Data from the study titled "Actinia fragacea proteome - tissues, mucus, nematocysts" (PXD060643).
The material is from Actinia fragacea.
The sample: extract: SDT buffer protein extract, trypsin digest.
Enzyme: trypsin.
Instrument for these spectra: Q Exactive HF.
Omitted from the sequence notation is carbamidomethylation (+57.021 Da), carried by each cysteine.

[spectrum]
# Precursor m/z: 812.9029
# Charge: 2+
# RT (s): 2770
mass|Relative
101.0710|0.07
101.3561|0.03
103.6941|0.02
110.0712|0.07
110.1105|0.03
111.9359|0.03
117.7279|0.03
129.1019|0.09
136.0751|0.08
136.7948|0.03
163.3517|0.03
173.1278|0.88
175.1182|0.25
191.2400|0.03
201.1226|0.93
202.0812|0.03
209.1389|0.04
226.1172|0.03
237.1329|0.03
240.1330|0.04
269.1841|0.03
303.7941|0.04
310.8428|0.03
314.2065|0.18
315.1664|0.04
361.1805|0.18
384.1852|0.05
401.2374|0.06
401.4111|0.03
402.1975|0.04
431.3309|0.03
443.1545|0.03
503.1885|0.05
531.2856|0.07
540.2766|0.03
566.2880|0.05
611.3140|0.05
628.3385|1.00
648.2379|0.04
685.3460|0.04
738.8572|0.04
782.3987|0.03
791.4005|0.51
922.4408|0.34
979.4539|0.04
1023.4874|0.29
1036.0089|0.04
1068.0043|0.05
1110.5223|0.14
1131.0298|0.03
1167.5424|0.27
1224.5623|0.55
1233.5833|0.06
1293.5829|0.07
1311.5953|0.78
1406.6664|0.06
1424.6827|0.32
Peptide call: LSLSPNMNTYLTDR [probable, 90%]
Mods: none | Monoisotopic mass: 1623.7927 Da | Error: -0.9 ppm | Explained intensity: 49% | Cleavages seen: 4 of 13 | From protein: Allatostatin-A receptor-like (LOC116298286, A0A6P8I1X3)
Ion assignments:
201.1226 → b2
173.1278 → a2
1311.5953 → y11
1224.5623 → y10
1424.6827 → y12
175.1182 → y1
314.2065 → b3
136.0751 → Y immonium
1293.5829 → y11-H2O
401.2374 → b4
1406.6664 → y12-H2O